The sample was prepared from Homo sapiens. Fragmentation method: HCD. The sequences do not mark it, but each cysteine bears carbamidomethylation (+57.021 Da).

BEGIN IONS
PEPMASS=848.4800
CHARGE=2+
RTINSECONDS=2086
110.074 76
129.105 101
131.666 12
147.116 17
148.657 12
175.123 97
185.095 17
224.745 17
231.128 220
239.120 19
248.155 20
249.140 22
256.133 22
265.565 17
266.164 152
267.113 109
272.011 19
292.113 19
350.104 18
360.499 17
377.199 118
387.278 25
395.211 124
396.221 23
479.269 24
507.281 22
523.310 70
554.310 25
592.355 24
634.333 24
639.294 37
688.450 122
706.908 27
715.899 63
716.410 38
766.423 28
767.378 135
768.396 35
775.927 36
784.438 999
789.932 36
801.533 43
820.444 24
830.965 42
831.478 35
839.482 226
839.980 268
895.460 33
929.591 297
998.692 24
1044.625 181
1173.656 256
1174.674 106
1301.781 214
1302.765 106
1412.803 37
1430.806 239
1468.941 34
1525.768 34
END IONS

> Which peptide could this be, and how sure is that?
- KHEKEDGAISTIVLR (confidence 99%)

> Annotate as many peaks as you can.
110.074: immonium H; 175.123: y1; 248.155: b2-H2O; 249.140: b2-NH3; 266.164: b2; 267.113: int. HE; 377.199: b3-H2O; 387.278: y3; 395.211: b3; 523.310: b4; 634.333: b5-H2O; 688.450: y6; 706.908: y13-H2O 2+; 715.899: y13 2+; 767.378: b6; 775.927: y14-NH3 2+; 784.438: y14 2+; 801.533: y7; 839.482: p-H2O 2+; 839.980: p-NH3 2+; 929.591: y9; 1044.625: y10; 1173.656: y11; 1301.781: y12; 1412.803: y13-H2O; 1430.806: y13

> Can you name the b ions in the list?
b2, b3, b4 and b6.